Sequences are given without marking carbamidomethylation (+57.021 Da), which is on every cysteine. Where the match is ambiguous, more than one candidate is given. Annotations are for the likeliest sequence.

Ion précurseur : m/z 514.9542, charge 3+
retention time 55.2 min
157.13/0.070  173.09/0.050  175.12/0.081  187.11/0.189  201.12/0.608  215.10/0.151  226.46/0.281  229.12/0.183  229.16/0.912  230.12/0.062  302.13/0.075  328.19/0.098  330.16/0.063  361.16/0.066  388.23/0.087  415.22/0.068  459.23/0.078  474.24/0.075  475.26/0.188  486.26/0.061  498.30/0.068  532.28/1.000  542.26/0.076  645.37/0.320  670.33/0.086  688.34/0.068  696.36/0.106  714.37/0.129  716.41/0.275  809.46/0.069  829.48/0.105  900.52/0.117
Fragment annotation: y1 (175.12); y4 (388.23); y5 (475.26); y6 (532.28); y7 (645.37); y8 (716.41); y9 (829.48); y10 (900.52); b2 (229.12); b3 (330.16); b7 (714.37); y11-18(2+) (498.30); b7-18 (696.36); a2 (201.12); int(TA) (173.09); int(TAE) (302.13); int(LTAE) (415.22)
Peptide: DLTAELALALGSAAAR
Confidence: 0.99
Mods: none | Molecular formula: C66H115N19O23 | Matched intensity: 60% | Bonds covered: 10 of 15

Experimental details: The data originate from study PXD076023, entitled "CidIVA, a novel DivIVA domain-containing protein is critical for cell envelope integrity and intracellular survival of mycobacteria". The study examines the function of DivIVA-domain proteins of Mycobacterium smegmatis, here the interaction partners of Msm5083 in lipid biogenesis. Anti-FLAG immunoprecipitates from a strain expressing 3XFLAG-tagged Msm5083 and from a control strain carrying the empty 3XFLAG vector, both grown 12 h, were compared in four biological replicates each. Recorded for this sample: organism: Mycobacterium smegmatis; material: cell lysate immunoprecipitate; treatment: anti-FLAG pull-down; time: 12 h growth. Cleaved with trypsin. Recorded with HCD fragmentation (instrument: orbitrap).